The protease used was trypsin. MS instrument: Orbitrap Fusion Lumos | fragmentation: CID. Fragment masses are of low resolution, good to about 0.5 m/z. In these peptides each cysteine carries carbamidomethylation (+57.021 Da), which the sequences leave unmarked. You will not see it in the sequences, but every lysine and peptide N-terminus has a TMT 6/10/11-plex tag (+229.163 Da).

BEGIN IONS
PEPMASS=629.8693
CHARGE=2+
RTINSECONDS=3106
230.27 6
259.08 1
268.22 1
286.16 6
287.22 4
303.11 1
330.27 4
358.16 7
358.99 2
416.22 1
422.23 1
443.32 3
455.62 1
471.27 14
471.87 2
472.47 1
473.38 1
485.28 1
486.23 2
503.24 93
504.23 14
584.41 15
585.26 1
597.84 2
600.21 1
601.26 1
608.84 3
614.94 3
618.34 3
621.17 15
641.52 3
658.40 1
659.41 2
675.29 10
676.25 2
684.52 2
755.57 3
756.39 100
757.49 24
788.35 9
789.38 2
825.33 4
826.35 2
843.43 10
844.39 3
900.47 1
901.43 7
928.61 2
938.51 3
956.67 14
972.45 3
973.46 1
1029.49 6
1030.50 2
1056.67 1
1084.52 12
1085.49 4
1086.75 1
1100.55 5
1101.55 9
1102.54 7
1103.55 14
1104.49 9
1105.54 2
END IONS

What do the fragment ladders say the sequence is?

The 2+ precursor ion, m/z 629.8693, has neutral mass 1257.724 Da.

y-ion ladder, read starting at the C-terminus, from H2O plus a proton (19.018):
y2 303.11: +284.09 = a mass that would fit F + H, or H + M(+15.99), or Q + R
y3 416.22: +113.11 = L/I
y4 503.24: +87.02 = S
y5 618.34: +115.10 = D
y6 675.29: +56.95 = G
y7 788.35: +113.06 = L/I
y8 901.43: +113.08 = L/I
y9 972.45: +71.02 = A
Step from the final y ion to the whole peptide (MH+): 286.28 = G with the terminal +229.16

The b series is read from the N-terminus and starts from a proton (1.007):
b(n) 358.16: +357.15 = a mass that would fit Q, or A + G, after taking off the terminal +229.16
b(n) 471.27: +113.11 = L/I
b(n) 584.41: +113.14 = L/I
b(n) 756.39: +171.98 = a mass that would fit A + T, or D + G
b(n) 843.43: +87.04 = S
b(n) 956.67: +113.24 = L/I
b(n) 1084.52: +127.85 = Q
The gap from the last b ion to the whole peptide (MH+, less water) is 156.20, which corresponds to R

Matched peptide: GALLGDSIQR. Calculated mass: 1257.724 Da. The mass differences alone cannot distinguish L from I.

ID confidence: confident
Assignments:
b6 756.39
y4 503.24
b6 isotope 757.49
b4 584.41
b3 471.27
b8 956.67
y4 isotope 504.23
b9 1084.52
b7 843.43
y6 675.29
y7 788.35
b2 358.16
y8 901.43
y2-NH3 286.16
b7-H2O 825.33
a2 330.27
b9 isotope 1085.49
a3 443.32
y9 972.45
b8-H2O 938.51
b7 isotope 844.39
y5 618.34
y4-NH3 486.23
y7 isotope 789.38
y6 isotope 676.25
b7-H2O isotope 826.35
b2 isotope 358.99
y3 416.22
b4 isotope 585.26
y9 isotope 973.46
y2 303.11